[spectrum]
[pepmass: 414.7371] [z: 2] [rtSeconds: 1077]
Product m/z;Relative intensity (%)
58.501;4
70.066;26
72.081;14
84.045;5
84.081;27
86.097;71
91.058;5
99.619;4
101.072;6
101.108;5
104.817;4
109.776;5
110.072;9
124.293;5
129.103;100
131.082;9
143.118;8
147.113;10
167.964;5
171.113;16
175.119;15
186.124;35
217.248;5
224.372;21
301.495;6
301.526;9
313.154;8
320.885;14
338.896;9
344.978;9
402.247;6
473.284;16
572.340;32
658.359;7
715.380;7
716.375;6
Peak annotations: 175.119: y1+ | 402.247: y3+ | 473.284: y4+ | 658.359: y6+ | 715.380: y7+ | 171.113: b2+ | 143.118: a2+ | 72.081: immonium V | 84.045: immonium Q-NH3 | 86.097: immonium L/I | 101.072: immonium Q
Candidate peptides: {"LGGQAQVR": "98%"}
Chemical formula: C34H61N13O11 | Error: -2.1 ppm | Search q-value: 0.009 | Protein match: histidine kinase (OGH68_27195, A0ABY6IFS0) | Location: 199-206 | Precursor neutral mass: 827.460 Da | Order not shown by the fragments: G3-Q4, Q6-V7

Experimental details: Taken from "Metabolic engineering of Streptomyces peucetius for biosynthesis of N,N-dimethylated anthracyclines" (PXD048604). The sample comes from Streptomyces peucetius subsp. caesius. Proteins were proteolysed with trypsin. How were the spectra acquired? On Q Exactive HF, using HCD.